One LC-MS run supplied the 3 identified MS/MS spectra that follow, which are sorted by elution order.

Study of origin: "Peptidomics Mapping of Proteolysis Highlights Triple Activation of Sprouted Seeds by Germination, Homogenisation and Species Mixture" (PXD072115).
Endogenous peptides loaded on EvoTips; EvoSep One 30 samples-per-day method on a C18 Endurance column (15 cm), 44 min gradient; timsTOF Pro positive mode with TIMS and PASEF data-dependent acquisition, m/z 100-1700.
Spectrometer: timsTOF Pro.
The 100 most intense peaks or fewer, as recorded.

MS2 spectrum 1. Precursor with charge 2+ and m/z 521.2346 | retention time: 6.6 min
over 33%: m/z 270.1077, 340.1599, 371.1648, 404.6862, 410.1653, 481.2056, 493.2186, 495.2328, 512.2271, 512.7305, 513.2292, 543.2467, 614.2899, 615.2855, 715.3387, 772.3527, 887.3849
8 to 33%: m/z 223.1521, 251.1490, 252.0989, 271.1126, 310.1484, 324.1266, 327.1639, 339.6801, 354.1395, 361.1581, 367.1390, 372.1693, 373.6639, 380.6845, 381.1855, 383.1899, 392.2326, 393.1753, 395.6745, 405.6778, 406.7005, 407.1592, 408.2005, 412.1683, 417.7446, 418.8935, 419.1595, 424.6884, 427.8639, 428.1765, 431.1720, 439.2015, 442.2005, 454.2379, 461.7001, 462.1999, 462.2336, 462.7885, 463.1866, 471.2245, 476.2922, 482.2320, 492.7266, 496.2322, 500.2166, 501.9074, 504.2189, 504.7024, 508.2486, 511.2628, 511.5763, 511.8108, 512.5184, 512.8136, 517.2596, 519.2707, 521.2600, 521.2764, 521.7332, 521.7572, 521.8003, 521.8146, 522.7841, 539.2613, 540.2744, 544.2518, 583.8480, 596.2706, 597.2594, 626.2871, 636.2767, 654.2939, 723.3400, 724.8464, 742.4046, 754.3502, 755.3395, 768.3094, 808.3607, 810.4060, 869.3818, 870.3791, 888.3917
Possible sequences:
- GPDGTATAHNT - near certain
Protein: LEA 4 protein (LOC101506718, E7BSD7)
Specificity: one end was not made by the enzyme
Annotated peaks:
m/z 252.0989: b3-H2O
m/z 270.1077: b3
m/z 271.1126: b3 isotope
m/z 310.1484: int TAH
m/z 354.1395: y3-NH3
m/z 371.1648: y3
m/z 372.1693: y3 isotope
m/z 381.1855: int ATAH
m/z 395.6745: b9-H2O++
m/z 404.6862: b9++
m/z 410.1653: b5-H2O
m/z 428.1765: b5
m/z 442.2005: y4
m/z 461.7001: b10++
m/z 462.1999: b10++ isotope
m/z 481.2056: b6-H2O
m/z 492.7266: y10++
m/z 512.2271: precursor-H2O++
m/z 512.7305: precursor-H2O++ isotope
m/z 513.2292: precursor-H2O++ 2nd isotope
m/z 543.2467: y5
m/z 544.2518: y5 isotope
m/z 596.2706: y6-H2O
m/z 597.2594: y6-NH3
m/z 614.2899: y6
m/z 715.3387: y7
m/z 754.3502: y8-H2O
m/z 755.3395: y8-NH3
m/z 772.3527: y8
m/z 808.3607: b9
m/z 869.3818: y9-H2O
m/z 887.3849: y9
m/z 888.3917: y9 isotope

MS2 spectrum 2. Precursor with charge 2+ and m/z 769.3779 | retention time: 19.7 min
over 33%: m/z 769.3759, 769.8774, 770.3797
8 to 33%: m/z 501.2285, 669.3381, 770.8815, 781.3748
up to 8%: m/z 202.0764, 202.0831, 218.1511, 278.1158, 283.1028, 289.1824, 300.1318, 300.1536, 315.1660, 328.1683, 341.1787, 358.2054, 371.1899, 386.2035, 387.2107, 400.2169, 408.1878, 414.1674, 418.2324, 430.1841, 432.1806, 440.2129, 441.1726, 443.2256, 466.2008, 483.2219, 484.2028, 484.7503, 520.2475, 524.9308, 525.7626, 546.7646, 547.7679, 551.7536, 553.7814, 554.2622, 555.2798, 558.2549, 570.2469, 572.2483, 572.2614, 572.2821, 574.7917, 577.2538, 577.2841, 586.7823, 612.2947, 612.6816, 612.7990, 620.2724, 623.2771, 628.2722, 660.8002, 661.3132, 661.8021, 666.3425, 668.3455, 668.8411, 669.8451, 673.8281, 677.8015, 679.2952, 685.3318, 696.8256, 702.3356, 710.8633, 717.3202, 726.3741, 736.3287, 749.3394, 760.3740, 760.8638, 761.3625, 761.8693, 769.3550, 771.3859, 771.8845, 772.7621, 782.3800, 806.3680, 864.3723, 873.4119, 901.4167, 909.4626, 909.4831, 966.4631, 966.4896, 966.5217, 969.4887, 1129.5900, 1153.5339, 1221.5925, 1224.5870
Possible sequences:
- SNIADAGKDTFEAAK - near certain
Protein: Embryonic protein DC-8-like (LOC101509550, A0A1S2YPX2)
Specificity: one end was not made by the enzyme
Annotated peaks:
m/z 202.0831: b2
m/z 218.1511: y2
m/z 289.1824: y3
m/z 300.1536: int IAD
m/z 315.1660: b3
m/z 358.2054: a4
m/z 371.1899: int IADA
m/z 386.2035: b4
m/z 387.2107: b4 isotope
m/z 400.2169: y4-H2O
m/z 418.2324: y4
m/z 483.2219: b5-H2O
m/z 484.2028: b5-NH3
m/z 501.2285: b5
m/z 551.7536: b11-H2O++
m/z 554.2622: b6-H2O
m/z 572.2614: b6
m/z 612.2947: y12++
m/z 612.7990: y12++ isotope
m/z 660.8002: b13++
m/z 666.3425: y6
m/z 668.8411: y13++
m/z 760.3740: precursor-H2O++
m/z 760.8638: precursor-NH3++
m/z 761.3625: precursor-NH3++ isotope
m/z 761.8693: precursor-NH3++ 2nd isotope
m/z 769.3759: precursor++
m/z 769.8774: precursor++ isotope
m/z 770.3797: precursor++ 2nd isotope
m/z 770.8815: precursor++ 3rd isotope
m/z 781.3748: y7
m/z 782.3800: y7 isotope
m/z 909.4626: y8
m/z 966.4896: y9

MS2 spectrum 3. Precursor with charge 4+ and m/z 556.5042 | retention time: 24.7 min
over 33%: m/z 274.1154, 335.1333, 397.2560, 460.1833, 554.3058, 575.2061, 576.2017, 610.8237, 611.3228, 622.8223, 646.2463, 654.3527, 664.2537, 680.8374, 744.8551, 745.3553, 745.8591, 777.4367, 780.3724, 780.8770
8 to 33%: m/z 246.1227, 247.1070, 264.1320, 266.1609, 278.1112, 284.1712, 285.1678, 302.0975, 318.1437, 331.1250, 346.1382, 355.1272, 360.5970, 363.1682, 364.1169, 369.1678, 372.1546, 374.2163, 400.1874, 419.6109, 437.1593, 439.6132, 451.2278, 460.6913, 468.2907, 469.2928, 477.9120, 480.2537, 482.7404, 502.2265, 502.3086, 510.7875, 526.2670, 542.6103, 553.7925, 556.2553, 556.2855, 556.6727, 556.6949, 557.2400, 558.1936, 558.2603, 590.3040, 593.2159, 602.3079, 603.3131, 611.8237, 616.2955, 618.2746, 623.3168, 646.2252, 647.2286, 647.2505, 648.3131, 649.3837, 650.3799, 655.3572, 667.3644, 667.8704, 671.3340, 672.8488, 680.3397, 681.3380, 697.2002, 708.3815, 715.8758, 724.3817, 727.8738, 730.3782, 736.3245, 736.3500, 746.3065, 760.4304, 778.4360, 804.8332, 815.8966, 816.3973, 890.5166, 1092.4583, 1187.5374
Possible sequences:
- QYADDAAEDTRDFAGEAIHK - near certain
Protein: Embryonic protein DC-8-like (LOC101509550, A0A1S2YPX2)
Specificity: one end was not made by the enzyme
Annotated peaks:
m/z 264.1320: a2
m/z 266.1609: y2-H2O
m/z 274.1154: b2-H2O
m/z 284.1712: y2
m/z 302.0975: int ADD
m/z 346.1382: b3-NH3
m/z 363.1682: b3
m/z 397.2560: y3
m/z 451.2278: int EAIH
m/z 460.1833: b4-H2O
m/z 468.2907: y4
m/z 502.2265: int EDTR
m/z 575.2061: b5-H2O
m/z 576.2017: b5-NH3
m/z 593.2159: b5
m/z 622.8223: y11++
m/z 646.2463: b6-H2O
m/z 647.2286: b6-NH3
m/z 647.2505: b6-H2O isotope
m/z 654.3527: y6
m/z 655.3572: y6 isotope
m/z 664.2537: b6
m/z 671.3340: y12-H2O++
m/z 680.3397: y12++
m/z 736.3500: y13-NH3++
m/z 744.8551: y13++
m/z 745.3553: y13++ isotope
m/z 745.8591: y13++ 2nd isotope
m/z 780.3724: y14++
m/z 780.8770: y14++ isotope
m/z 804.8332: b15-H2O++
m/z 815.8966: y15++
m/z 816.3973: y15++ isotope